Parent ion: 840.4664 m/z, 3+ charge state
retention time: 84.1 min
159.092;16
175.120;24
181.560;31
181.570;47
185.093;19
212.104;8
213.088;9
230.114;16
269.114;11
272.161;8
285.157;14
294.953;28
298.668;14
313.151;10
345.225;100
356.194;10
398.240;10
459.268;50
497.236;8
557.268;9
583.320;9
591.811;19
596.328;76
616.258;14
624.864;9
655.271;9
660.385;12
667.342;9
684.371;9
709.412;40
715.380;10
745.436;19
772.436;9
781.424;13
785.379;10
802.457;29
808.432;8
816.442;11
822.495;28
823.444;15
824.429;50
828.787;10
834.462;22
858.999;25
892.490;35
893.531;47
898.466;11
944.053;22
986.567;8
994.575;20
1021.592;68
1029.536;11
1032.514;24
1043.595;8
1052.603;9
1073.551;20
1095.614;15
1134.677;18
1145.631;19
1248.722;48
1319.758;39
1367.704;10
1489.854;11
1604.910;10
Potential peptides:
1. QTTSNTGLLNK(+42.01)ANIQALIHGLNR (prob. 99%)
Chemical formula: C107H183N35O35
Precursor mass error: +6.3 ppm
Matched intensity: 58%
Backbone bonds with an ion: 16 of 22
From protein: Ubiquitin carboxyl-terminal hydrolase RPN11 (RPN11, P43588)
Species: Saccharomyces cerevisiae
Precursor neutral mass: 2518.377 Da
Residues whose order the peaks leave open: Q1-T2, T3-N5, G7-L8, G20-N22
Annotated peaks: 596.328 (y5) | 1021.592 (y9) | 459.268 (y4) | 1248.722 (y11) | 893.531 (y8) | 709.412 (y6) | 1319.758 (y12) | 802.457 (y14^2) | 822.495 (y7) | 858.999 (y15^2) | 175.120 (y1) | 834.462 (precursor-H2O^3) | 944.053 (y17^2) | 994.575 (y18^2) | 745.436 (y13^2) | 591.811 (b11-H2O^2) | 1145.631 (y21^2) | 1134.677 (y10) | 230.114 (b2) | 285.157 (internal NK(+42.01)) | 616.258 (b6-NH3) | 298.668 (y5^2) | 660.385 (y12^2) | 898.466 (b9-H2O) | 1489.854 (y13) | 313.151 (b3-H2O) | 356.194 (internal NK(+42.01)A) | 785.379 (b8-H2O) | 1367.704 (b13-H2O) | 398.240 (internal LNK(+42.01)) | 624.864 (y11^2) | 213.088 (b2-NH3) | 212.104 (b2-H2O) | 272.161 (internal TGL)

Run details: The sample originates from Saccharomyces cerevisiae. The sample: material: cells; medium: medium lacking leucine and uracil. Protein cleavage by trypsin. Recorded with HCD fragmentation (instrument: Orbitrap Eclipse).